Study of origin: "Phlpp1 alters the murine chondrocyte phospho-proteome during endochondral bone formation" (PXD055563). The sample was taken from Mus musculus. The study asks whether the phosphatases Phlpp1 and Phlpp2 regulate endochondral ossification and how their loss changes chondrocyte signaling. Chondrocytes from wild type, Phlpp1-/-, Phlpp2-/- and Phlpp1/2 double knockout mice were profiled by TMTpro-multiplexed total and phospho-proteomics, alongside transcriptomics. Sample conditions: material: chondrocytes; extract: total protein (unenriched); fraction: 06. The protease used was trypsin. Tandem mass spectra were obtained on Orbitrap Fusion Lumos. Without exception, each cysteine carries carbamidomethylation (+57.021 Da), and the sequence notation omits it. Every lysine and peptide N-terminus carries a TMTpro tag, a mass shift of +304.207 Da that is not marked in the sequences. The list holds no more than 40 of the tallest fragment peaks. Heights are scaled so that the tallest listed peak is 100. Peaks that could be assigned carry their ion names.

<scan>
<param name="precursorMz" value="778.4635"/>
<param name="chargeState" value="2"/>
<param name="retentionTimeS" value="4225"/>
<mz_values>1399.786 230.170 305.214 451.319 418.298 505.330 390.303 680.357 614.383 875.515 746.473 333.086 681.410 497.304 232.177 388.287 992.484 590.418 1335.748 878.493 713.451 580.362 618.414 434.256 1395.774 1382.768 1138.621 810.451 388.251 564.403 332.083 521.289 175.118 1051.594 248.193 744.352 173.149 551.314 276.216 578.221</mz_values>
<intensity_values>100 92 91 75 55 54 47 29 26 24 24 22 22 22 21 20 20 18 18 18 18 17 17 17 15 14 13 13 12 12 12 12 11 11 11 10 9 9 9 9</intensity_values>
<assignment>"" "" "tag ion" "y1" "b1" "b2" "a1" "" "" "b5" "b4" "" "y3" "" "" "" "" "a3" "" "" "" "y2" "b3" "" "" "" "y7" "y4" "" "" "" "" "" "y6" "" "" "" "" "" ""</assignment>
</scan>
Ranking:
  LSLQETEK, 99%
Modifications: only the fixed ones
Formula: C56[13C]14H120N12[15N]4O22
Monoisotopic mass: 1554.9114 Da
Cleavages seen: 7 of 7
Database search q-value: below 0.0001
Organism: Mus musculus
Order taken from the database: none